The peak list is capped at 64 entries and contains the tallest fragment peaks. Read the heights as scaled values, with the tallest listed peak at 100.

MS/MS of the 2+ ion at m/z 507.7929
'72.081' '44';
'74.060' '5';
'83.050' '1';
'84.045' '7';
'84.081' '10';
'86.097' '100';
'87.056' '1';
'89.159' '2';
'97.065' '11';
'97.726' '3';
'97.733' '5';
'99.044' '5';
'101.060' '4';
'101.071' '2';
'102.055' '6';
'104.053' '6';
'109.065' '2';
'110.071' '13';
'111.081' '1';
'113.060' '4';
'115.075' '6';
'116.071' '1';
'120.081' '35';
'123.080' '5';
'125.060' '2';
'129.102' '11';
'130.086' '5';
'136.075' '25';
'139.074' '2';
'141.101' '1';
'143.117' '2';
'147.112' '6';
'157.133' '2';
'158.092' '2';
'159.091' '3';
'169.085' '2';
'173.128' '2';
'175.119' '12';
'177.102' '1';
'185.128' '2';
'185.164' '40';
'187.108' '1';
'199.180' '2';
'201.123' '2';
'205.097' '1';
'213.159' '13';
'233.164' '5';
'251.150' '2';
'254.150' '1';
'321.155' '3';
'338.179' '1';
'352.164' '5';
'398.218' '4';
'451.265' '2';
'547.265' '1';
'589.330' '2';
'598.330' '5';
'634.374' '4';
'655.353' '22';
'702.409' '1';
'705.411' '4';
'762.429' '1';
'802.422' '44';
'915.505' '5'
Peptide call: VLFGFLYR
Confidence: firm
Molecular formula: C52H75N11O10 | Calculated monoisotopic mass: 1013.5698 Da | Explained intensity: 68% | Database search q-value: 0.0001 | Protein's organism: Mus musculus | Neutral mass: 1013.571 Da | Order not shown by the fragments: none
Annotated peaks: 72.081 -> imm. V | 86.097 -> imm. L/I | 120.081 -> imm. F | 136.075 -> imm. Y | 158.092 -> y1-NH3 | 175.119 -> y1 | 177.102 -> internal-FG-CO | 185.164 -> a2 | 205.097 -> internal-FG | 213.159 -> b2 | 321.155 -> y2-NH3 | 338.179 -> y2 | 352.164 -> internal-FGF | 451.265 -> y3 | 598.330 -> y4 | 655.353 -> y5 | 802.422 -> y6 | 915.505 -> y7

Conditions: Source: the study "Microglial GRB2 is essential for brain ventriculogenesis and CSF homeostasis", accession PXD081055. Derived from Mus musculus. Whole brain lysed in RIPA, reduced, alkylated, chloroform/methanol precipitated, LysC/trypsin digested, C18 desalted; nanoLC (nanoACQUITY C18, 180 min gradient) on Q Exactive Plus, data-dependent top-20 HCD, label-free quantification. Digestion protease: trypsin. The instrument was Q Exactive Plus, and the fragmentation method was HCD.